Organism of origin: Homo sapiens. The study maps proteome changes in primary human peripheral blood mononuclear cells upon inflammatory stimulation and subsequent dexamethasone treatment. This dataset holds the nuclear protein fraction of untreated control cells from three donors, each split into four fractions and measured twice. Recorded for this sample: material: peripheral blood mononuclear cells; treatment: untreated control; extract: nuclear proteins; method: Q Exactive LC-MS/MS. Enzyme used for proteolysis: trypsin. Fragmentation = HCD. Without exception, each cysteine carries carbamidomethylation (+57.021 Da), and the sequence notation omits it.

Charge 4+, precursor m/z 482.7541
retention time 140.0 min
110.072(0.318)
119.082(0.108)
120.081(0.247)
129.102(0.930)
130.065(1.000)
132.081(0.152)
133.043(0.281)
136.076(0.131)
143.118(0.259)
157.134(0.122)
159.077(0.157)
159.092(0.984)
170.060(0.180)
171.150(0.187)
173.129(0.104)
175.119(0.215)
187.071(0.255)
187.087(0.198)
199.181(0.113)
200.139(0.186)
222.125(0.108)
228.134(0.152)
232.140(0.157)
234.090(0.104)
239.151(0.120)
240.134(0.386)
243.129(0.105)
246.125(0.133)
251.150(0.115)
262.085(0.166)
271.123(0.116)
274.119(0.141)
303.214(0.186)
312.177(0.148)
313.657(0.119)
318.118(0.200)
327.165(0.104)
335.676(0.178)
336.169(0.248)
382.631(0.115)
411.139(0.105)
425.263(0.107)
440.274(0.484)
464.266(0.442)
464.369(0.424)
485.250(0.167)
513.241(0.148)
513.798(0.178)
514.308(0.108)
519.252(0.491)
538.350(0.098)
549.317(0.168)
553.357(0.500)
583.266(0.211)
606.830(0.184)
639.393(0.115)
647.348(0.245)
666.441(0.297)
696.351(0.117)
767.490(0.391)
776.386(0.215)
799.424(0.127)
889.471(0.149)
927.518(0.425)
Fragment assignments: 110.07 (immonium H), 120.08 (b2-H2O++), 129.10 (y1-H2O+), 133.04 (immonium C(cam)), 159.09 (immonium W), 239.15 (b2-H2O+), 240.13 (b2-NH3+), 303.21 (y2+), 327.17 (b3-NH3+), 440.27 (y3+), 464.27 (y7++), 513.24 (b4-NH3+), 513.80 (y8++), 549.32 (y9++), 553.36 (y4+), 606.83 (y10++), 666.44 (y5+), 767.49 (y6+), 927.52 (y7+)
Shortlist:
  QKSWWDAVCTLIHRK 0.99
Mods: only the fixed ones
Calculated monoisotopic mass: 1926.9887 Da
Precursor mass error: -0.7 ppm
Cleavages seen: 9 of 14
Measured neutral mass: 1926.987 Da